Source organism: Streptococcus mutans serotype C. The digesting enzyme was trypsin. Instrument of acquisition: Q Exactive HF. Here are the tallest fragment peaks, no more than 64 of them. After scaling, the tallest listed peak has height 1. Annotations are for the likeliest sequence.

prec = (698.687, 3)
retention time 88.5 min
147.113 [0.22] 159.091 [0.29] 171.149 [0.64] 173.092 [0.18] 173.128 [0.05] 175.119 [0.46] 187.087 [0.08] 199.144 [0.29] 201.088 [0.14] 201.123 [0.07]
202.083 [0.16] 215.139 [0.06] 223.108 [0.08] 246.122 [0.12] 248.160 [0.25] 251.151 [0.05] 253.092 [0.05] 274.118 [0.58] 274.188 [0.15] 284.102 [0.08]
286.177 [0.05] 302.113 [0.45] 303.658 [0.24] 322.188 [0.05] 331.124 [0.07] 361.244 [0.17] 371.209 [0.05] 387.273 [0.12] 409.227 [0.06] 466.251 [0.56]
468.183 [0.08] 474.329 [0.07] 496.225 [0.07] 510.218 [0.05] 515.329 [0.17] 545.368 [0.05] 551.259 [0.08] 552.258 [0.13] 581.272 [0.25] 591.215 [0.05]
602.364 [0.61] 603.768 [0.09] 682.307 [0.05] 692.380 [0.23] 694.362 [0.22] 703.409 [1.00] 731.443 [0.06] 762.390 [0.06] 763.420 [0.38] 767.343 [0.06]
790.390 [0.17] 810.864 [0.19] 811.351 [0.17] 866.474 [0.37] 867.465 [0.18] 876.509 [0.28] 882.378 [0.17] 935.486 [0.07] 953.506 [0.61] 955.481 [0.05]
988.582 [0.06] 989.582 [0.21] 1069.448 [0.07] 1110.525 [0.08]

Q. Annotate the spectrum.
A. 147.113: y1; 248.160: y2; 361.244: y3; 474.329: y4; 545.368: y5; 731.443: y6; 988.582: y9; 302.113: b2; 552.258: b4; 767.343: b6; 882.378: b7; 510.218: b8²⁺; 682.307: b12²⁺; 810.864: b14²⁺; 284.102: b2-H2O; 274.118: a2; 331.124: int. TND; 371.209: int. WAI; 468.183: int. HTND; 159.091: W immonium

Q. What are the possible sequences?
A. DWIHTNDHSTGVWAILTK, 99%
Likely also present: VVSWYDNEM[Oxidation]SYTSQLVR, 3+, precursor 698.32. Ions: 175.119: y1; 199.144: b2; 274.188: y2; 286.177: b3; 387.273: y3; 515.329: y4; 602.364: y5; 703.409: y6; 866.474: y7; 953.506: y8